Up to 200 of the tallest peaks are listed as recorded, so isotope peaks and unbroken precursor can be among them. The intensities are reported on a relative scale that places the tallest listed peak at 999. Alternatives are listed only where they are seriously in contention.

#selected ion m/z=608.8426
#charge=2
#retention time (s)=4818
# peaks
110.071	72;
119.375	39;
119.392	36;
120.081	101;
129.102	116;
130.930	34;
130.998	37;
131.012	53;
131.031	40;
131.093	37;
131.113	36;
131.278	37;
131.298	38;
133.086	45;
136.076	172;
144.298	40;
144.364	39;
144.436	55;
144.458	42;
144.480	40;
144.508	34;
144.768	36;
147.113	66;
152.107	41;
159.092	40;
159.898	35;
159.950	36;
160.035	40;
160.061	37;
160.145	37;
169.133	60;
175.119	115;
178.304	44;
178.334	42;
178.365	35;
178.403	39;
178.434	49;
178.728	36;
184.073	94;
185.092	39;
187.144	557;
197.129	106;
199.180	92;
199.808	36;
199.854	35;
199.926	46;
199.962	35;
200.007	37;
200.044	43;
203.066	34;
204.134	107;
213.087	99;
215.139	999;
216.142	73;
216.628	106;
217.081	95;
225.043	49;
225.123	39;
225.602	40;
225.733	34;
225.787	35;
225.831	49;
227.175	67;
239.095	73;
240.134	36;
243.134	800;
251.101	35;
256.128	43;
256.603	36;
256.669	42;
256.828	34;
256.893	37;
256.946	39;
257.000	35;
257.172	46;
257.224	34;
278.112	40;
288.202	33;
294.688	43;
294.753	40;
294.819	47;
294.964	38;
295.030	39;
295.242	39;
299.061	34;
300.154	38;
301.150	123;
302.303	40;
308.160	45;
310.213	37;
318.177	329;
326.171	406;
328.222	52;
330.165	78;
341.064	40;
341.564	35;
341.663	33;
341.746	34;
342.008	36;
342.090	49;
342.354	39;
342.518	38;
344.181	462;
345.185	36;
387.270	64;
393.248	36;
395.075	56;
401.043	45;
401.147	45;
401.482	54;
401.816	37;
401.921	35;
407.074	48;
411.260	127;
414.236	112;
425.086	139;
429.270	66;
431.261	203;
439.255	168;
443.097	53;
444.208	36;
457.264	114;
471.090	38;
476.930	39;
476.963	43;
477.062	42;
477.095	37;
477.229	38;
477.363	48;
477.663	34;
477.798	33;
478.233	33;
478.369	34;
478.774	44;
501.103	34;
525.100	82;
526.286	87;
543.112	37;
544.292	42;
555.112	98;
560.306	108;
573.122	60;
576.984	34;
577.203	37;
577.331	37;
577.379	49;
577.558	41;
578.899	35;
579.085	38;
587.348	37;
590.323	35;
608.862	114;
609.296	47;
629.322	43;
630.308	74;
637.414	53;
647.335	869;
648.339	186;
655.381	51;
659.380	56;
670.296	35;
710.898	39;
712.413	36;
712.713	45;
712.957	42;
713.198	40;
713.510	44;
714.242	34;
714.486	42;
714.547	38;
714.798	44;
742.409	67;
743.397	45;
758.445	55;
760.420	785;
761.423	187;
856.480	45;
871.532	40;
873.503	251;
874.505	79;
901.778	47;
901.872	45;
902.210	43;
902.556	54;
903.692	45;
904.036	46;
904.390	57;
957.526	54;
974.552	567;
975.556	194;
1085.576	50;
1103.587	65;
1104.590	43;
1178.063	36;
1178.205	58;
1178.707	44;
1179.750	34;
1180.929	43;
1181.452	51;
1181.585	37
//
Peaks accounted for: a2 (215.14), y6 (647.34), b2 (243.13), y7 (760.42), y9 (974.55), b3 (344.18), b3-H2O (326.17), y3 (318.18), y8 (873.50), y4 (431.26), y9 M+1 (975.56), y7 M+1 (761.42), y6 M+1 (648.34), b4-H2O (439.26), y3-NH3 (301.15), y1-H2O (129.10), b4 (457.26), y4-NH3 (414.24), y5 (560.31), y2 (204.13), SE internal (217.08), LI-CO internal (199.18), y8 M+1 (874.51), ISE internal (330.17), y6-NH3 (630.31), a2 M+1 (216.14), y7-H2O (742.41), LI internal (227.18), y1 (147.11), a4 (429.27), y10 (1103.59), y9-NH3 (957.53), TLI internal (328.22), y10-H2O (1085.58), y8-NH3 (856.48), y7-NH3 (743.40), y9-H2O++ (478.77), y6-H2O (629.32), y10 M+1 (1104.59), b2-H2O (225.12), TLI-H2O internal (310.21), SELN internal (444.21), b3 M+1 (345.19)
Candidate sequences:
1) LETLISELNGK - confident, 99%
Mods: none | Formula: C53H93N13O19 | Backbone bonds with an ion: 10 of 10 | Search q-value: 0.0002 | From protein: 60s acidic ribosomal protein p2 (A0A0F7SIB2) | Position in protein: 39-49

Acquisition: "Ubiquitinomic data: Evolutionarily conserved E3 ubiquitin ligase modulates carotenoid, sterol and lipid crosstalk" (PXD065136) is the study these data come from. The sample was sourced from Phaffia rhodozyma. Experimental condition: strain: CBS 6938; material: cells; time: 12 h culture; extract: K-ε-GG ubiquitin remnant peptide enrichment. Digest: trypsin. The peptide ions were fragmented by HCD; the mass spectrometer was Q Exactive HF-X.